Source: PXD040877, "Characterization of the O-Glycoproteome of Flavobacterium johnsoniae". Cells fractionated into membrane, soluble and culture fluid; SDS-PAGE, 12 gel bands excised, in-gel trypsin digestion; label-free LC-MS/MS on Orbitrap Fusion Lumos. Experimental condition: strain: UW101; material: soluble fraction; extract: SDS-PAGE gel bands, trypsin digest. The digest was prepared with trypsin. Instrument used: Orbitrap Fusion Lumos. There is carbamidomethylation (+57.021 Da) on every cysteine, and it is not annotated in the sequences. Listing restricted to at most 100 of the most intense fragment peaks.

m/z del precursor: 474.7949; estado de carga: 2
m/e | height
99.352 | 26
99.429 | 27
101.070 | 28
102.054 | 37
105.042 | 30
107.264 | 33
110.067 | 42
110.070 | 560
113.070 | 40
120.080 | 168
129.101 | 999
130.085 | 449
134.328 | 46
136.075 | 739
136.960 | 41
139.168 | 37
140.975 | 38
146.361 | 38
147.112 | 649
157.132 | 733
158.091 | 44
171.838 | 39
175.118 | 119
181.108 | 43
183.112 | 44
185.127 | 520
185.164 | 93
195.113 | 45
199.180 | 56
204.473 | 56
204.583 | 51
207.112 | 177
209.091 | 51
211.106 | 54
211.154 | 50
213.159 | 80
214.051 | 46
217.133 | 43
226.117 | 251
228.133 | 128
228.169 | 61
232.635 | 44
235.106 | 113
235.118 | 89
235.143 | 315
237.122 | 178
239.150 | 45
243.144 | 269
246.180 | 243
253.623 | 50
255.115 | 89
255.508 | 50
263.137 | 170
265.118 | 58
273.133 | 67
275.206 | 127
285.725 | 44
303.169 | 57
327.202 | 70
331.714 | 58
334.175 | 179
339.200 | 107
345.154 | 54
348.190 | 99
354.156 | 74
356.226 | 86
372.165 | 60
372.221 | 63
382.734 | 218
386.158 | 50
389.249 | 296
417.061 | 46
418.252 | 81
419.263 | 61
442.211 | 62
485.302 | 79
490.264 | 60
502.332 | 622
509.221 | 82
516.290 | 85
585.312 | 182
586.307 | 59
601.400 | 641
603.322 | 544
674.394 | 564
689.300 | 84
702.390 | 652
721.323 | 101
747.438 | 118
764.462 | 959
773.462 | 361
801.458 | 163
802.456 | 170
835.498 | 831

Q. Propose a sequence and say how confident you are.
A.
- IAYVLNKK - confident

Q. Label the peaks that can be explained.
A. 129.101 is y1-H2O; 130.085 is y1-NH3; 136.075 is immonium Y; 147.112 is y1; 157.132 is a2; 185.127 is b2; 185.164 is internal VL-CO; 207.112 is internal AY-CO; 213.159 is internal VL; 228.133 is internal LN; 235.106 is internal AY; 235.143 is internal YV-CO; 243.144 is internal NK; 263.137 is internal YV; 275.206 is y2; 327.202 is internal VLN; 334.175 is internal AYV; 348.190 is b3; 356.226 is internal LNK; 372.221 is y3-NH3; 382.734 is y6^2; 389.249 is y3; 418.252 is y7^2; 485.302 is y4-NH3; 490.264 is internal YVLN; 502.332 is y4; 601.400 is y5; 747.438 is y6-NH3; 764.462 is y6; 835.498 is y7
Looks chimeric with: RVPYSVVK, 2+, precursor 474.28. Ions: 246.180 is y2; 516.290 is b4; 603.322 is b5; 702.390 is b6; 801.458 is b7